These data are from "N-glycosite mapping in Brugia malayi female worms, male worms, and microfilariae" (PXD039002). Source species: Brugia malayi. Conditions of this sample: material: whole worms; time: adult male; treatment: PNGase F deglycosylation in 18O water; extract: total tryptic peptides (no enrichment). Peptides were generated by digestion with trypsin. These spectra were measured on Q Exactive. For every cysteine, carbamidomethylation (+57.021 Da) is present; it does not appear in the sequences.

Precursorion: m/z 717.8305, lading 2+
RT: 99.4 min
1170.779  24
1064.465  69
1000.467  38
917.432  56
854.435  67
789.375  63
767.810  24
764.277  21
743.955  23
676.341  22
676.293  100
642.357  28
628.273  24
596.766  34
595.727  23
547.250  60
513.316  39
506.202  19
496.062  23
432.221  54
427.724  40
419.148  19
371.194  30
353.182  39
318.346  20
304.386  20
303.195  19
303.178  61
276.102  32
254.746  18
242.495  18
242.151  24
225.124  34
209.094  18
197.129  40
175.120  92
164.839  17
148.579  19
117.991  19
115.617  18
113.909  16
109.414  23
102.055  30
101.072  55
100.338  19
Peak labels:
y1: 175.120
y2: 303.178
y3: 432.221
y4: 547.250
y5: 676.293
y6: 789.375
y7: 917.432
y8: 1064.465
y9^2: 596.766
b3: 371.194
y8-CH4SO: 1000.467
b2-H2O: 225.124
b3-H2O: 353.182
b5-H2O: 628.273
a1: 102.055
LQ internal: 242.151
QM(+15.99) internal: 276.102
imm Q: 101.072
Candidate peptides:
* ELQM(+15.99)QIEDEQR | 0.99
Modifications: oxidation on M4
Error: +0.5 ppm
Matched intensity: 58%
Bonds covered: 9 of 10
Protein match: BMA-MYO-3 (Bma-myo-3, A0A1P6BIP7)
Location: 1666-1676
Species: Brugia malayi
Neutral mass: 1433.646 Da
Order not shown by the fragments: E1-L2